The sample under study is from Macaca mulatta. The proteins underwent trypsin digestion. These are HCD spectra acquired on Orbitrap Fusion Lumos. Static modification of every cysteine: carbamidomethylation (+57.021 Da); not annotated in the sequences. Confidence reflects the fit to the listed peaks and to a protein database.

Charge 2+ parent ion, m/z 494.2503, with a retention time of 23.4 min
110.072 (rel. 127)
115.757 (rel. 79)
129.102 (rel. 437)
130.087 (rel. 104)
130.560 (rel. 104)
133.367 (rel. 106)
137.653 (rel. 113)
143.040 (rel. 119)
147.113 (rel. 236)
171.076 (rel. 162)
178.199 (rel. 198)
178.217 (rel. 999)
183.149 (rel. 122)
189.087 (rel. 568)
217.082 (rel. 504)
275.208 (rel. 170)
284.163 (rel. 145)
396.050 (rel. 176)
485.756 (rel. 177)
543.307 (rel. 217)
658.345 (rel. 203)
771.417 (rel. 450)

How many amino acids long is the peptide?
Residues: 8.

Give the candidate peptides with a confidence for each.
SELDHMKK
Confidence in the match: 99%

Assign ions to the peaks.
- Imm-H, 110.07
- y1-H2O, 129.10
- y1-NH3, 130.09
- y1, 147.11
- a2, 189.09
- b2, 217.08
- y2, 275.21
- y4, 543.31
- y6, 771.42

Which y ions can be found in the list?
y1, y2, y4 and y6.